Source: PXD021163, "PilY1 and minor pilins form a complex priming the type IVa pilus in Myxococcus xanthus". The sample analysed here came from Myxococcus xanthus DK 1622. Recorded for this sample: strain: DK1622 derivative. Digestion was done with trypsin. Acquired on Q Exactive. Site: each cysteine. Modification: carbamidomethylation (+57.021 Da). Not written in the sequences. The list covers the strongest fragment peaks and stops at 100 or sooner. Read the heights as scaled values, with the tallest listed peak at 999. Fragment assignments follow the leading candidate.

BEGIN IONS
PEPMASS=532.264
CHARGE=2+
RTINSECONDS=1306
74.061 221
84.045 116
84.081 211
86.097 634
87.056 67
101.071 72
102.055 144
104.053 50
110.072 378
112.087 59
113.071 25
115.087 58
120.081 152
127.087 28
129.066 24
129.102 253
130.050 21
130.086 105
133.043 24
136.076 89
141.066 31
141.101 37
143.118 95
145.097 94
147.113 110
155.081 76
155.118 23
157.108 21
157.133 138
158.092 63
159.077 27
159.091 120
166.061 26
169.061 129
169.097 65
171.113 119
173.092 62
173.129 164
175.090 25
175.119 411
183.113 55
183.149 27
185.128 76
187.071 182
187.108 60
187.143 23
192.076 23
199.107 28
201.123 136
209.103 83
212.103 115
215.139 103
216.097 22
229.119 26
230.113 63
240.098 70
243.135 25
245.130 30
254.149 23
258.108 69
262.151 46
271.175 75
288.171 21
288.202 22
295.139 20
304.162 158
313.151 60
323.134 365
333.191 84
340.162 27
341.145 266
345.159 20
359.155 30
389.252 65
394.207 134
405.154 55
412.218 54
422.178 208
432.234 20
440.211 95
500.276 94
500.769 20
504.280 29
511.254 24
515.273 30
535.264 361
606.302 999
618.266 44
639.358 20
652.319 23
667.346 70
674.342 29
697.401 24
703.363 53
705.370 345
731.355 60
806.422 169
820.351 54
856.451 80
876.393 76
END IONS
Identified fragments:
* 74.061 = imm(T)
* 84.045 = imm(E-H2O)
* 86.097 = imm(L/I)
* 101.071 = int(GA-CO)
* 102.055 = a1
* 112.087 = imm(R-NH3)
* 129.066 = int(GA)
* 133.043 = imm(C(cam))
* 143.118 = int(VA-CO)
* 145.097 = int(AT-CO)
* 155.081 = int(AT-H2O)
* 157.108 = y1-H2O
* 157.133 = int(AI-CO)
* 158.092 = y1-NH3
* 159.077 = a2
* 169.061 = b2-H2O
* 171.113 = int(VA)
* 173.092 = int(AT)
* 173.129 = int(TV-CO)
* 175.119 = y1
* 183.113 = int(TV-H2O)
* 185.128 = int(AI)
* 187.071 = b2
* 201.123 = int(TV)
* 230.113 = a3
* 240.098 = b3-H2O
* 258.108 = b3
* 262.151 = y2
* 295.139 = y5-NH3^2
* 341.145 = b4-H2O
* 345.159 = int(AIC)
* 359.155 = b4
* 405.154 = y3-NH3
* 422.178 = y3
* 440.211 = b5-H2O
* 511.254 = b6-H2O
* 535.264 = y4
* 606.302 = y5
* 705.370 = y6
* 806.422 = y7
Putative peptide: EGATVAICSR, probability 0.99
Modified residues: only the fixed ones
Bond coverage: 8 of 9
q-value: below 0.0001
Species: Myxococcus xanthus
Precursor neutral mass: 1062.513 Da
Order not shown by the fragments: E1-G2